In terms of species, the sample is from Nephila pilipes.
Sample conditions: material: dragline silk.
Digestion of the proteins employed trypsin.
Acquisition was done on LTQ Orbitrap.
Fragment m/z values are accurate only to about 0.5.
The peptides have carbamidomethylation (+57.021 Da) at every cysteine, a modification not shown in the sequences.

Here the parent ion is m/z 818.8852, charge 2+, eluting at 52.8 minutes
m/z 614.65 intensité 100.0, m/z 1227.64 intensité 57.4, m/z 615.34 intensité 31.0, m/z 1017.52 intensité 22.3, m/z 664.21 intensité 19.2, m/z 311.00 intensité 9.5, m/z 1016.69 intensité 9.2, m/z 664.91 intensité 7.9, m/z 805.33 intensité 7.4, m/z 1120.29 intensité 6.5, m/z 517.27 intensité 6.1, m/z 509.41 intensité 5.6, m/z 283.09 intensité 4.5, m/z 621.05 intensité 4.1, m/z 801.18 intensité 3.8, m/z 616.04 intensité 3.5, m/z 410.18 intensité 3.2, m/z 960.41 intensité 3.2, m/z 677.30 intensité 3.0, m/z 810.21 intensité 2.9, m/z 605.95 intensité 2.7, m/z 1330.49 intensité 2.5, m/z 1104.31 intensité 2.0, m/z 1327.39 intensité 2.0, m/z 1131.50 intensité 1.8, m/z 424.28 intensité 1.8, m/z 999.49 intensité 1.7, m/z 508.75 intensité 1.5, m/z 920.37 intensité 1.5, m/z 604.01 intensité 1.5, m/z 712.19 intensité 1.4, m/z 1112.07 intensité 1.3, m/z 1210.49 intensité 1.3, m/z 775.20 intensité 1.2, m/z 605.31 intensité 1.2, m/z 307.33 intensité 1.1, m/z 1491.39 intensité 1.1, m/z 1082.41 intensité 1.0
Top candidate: YFVPNPNGACPICK [99%]
Mods: only the fixed ones; Chemical formula: C73H109N19O20S2; Calculated mass: 1635.7538 Da; Precursor error: +1.3 ppm; Share of listed intensity explained: 70%; Backbone bonds with an ion: 7 of 13; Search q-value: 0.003; Source protein: Spider venom protein (NPIL_275751, A0A8X6U5C5); Position in protein: 494-507; Measured neutral mass: 1635.756 Da; Peptide ends: one end was not made by the enzyme
Explained peaks: 517.27: y4 | 677.30: y5 | 805.33: y7 | 1016.69: y9 | 1227.64: y11 | 614.65: y11²⁺ | 664.21: y12²⁺ | 311.00: b2 | 410.18: b3 | 621.05: b5 | 960.41: b9 | 1120.29: b10 | 1330.49: b12 | 283.09: a2